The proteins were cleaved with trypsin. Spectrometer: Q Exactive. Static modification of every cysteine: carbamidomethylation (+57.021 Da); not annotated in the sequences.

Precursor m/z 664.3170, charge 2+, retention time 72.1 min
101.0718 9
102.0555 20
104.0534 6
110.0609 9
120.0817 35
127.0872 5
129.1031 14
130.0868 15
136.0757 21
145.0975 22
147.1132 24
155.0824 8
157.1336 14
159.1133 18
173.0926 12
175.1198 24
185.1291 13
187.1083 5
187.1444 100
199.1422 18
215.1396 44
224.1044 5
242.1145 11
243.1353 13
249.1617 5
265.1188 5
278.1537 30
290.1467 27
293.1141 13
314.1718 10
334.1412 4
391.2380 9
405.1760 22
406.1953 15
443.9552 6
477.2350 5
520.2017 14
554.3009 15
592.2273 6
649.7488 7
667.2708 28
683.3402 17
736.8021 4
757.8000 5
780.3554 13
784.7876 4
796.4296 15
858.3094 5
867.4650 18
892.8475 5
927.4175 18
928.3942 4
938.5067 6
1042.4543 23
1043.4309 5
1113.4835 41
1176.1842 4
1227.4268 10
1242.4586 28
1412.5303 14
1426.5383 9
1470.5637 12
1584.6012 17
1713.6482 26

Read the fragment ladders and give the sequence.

Precursor (2+) at m/z 664.3170: neutral mass 1326.619 Da.

y series read C-terminus first; origin at water plus a proton (19.018):
y1 175.1198: +156.1020 = R
y2 290.1467: +115.0269 = D
y3 405.1760: +115.0293 = D
y4 520.2017: +115.0257 = maybe D
y5 667.2708: +147.0691 = F
y6 780.3554: +113.0846 = L/I
y7 927.4175: +147.0621 = F
y8 1042.4543: +115.0368 = D
y9 1113.4835: +71.0292 = A
Last y ion to MH+: 214.14 = a gap that could be L/I + T

Together the steps give <gap 214.14>ADFLF<gap 115.0257>DDR, with each open stretch written as its mass. Any L could be I.

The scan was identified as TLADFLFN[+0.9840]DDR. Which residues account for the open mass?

214.14: TL, 214.132 by calculation
115.0257: N[+0.9840], 115.027 by calculation
Peptide mass: 1326.609 Da (calculated).

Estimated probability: 99%
Assignments:
175.12	y1
290.15	y2
405.18	y3
520.20	y4
667.27	y5
334.14	y5++
780.36	y6
927.42	y7
1042.45	y8
1113.48	y9
215.14	b2
187.14	a2
120.08	imm. F